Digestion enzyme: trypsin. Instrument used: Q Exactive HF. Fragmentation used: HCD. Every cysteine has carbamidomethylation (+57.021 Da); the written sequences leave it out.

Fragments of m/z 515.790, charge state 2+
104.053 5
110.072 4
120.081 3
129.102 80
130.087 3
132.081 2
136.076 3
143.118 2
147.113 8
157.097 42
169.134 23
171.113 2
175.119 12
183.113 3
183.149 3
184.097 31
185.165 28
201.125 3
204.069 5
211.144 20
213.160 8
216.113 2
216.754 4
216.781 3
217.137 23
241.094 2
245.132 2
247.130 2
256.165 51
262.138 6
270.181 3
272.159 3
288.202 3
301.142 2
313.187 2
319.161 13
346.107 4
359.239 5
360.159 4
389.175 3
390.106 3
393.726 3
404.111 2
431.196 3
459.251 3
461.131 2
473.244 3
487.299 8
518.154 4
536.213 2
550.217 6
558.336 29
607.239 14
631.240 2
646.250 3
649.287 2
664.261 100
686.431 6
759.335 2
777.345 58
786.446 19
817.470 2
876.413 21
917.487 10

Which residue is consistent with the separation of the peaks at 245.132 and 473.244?
The interval measures 228.112 and matches lysine (K) with succinylation, residue mass 228.111.

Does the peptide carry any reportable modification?
Yes, specifically succinylation on K3.

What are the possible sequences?
1. IMK(succ)AQALR, 99%

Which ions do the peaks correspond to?
Imm-M (104.053), y1 (175.119), a2 (217.137), b2 (245.132), y2 (288.202), y3 (359.239), y6++ (393.726), y7++ (459.251), b3 (473.244), y4 (487.299), y5 (558.336), y6 (786.446), y7 (917.487)

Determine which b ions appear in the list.
b2 and b3.

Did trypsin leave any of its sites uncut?
No missed cleavages.

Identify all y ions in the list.
y1, y2, y3, y4, y5, y6 and y7.

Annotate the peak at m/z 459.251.
The ion y7++ accounts for m/z 459.251: the last 7 residues (MKAQALR), charge 2+.